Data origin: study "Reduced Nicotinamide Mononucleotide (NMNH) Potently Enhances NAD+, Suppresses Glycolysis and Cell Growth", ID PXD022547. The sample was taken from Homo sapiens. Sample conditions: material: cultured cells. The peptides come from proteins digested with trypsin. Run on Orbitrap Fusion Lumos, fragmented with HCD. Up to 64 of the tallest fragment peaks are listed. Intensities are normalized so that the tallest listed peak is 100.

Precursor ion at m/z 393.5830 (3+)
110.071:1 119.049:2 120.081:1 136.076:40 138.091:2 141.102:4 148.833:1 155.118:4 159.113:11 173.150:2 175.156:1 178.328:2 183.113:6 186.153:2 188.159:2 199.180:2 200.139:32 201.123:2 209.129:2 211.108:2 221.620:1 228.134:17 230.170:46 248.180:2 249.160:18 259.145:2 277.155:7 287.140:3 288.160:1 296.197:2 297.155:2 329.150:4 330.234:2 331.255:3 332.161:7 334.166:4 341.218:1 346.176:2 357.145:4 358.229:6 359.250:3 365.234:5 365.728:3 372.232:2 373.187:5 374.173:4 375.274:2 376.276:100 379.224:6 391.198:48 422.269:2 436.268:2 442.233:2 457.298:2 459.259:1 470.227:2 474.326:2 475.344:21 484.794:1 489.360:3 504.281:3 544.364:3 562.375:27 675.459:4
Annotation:
376.276	y(1) +K[+229.1629]
475.344	y(2) +V
562.375	y(3) +S
675.459	y(4) +I
228.134	b(2) +NL
391.198	b(3) +Y
504.281	b(4) +I
359.250	y(1)-17
544.364	y(3)-18
211.108	b(2)-17
373.187	b(3)-18
374.173	b(3)-17
200.139	a(2)
183.113	int IS-18
201.123	int IS
249.160	int LY-28
277.155	int LY
136.076	imm. Y
230.170	intact tag
Ranking:
1. NLYIISVK[+229.1629] [0.99]
PTMs: a TMT 6/10/11-plex tag on K8; Precursor mass error: -0.2 ppm; Matched intensity: 76%; Bonds covered: 6 of 7; Observed mass: 1177.727 Da; Order taken from the database: N1-L2